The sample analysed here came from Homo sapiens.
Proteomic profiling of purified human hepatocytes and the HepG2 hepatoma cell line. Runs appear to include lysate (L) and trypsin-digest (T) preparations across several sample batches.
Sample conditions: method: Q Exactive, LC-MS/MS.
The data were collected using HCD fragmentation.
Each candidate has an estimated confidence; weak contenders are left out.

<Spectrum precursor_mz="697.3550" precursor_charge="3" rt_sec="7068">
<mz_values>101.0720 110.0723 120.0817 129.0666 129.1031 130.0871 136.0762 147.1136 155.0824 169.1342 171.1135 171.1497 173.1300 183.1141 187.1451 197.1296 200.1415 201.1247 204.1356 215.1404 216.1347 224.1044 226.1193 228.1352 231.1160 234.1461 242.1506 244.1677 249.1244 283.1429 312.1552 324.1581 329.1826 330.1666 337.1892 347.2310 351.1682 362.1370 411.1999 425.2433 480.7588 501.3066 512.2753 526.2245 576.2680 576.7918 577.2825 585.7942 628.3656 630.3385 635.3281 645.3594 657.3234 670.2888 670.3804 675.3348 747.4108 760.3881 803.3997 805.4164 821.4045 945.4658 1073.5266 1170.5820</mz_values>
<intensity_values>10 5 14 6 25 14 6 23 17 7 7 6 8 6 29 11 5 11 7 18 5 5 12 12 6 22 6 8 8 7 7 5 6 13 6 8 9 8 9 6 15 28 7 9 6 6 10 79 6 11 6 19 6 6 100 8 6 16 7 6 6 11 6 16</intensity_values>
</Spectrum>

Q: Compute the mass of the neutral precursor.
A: The m/z less the proton mass (1.00728), all multiplied by 3, is 2089.043 Da.

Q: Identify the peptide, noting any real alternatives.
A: TLDYTVQVPGAGQDGSPGLSK (99%)

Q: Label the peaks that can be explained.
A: y13^2 = 585.7942; a2 = 187.1451; y5 = 501.3066; y1-H2O = 129.1031; y1 = 147.1136; y2 = 234.1461; y7 = 645.3594; b2 = 215.1404; internal PG = 155.0824; y8 = 760.3881; y13 = 1170.5820; y1-NH3 = 130.0871; b3 = 330.1666; internal PGA = 226.1193; internal VQ = 228.1352; b2-H2O = 197.1296; y10 = 945.4658; internal TV = 201.1247; y13-NH3^2 = 577.2825; Q immonium = 101.0720; internal PGAGQD = 526.2245; internal PGAGQ = 411.1999; b6-H2O = 675.3348; internal TV-CO = 173.1300; y3 = 347.2310; internal GL = 171.1135; b7-H2O = 803.3997; internal PGAG = 283.1429; b3-H2O = 312.1552; b5-H2O = 576.2680; y5-H2O^2 = 242.1506; y13-H2O^2 = 576.7918; y12 = 1073.5266; internal TV-H2O = 183.1141; b7 = 821.4045; y14^2 = 635.3281; internal GA = 129.0666; internal TVQ = 329.1826; Y immonium = 136.0762; y2-H2O = 216.1347; internal VQ-CO = 200.1415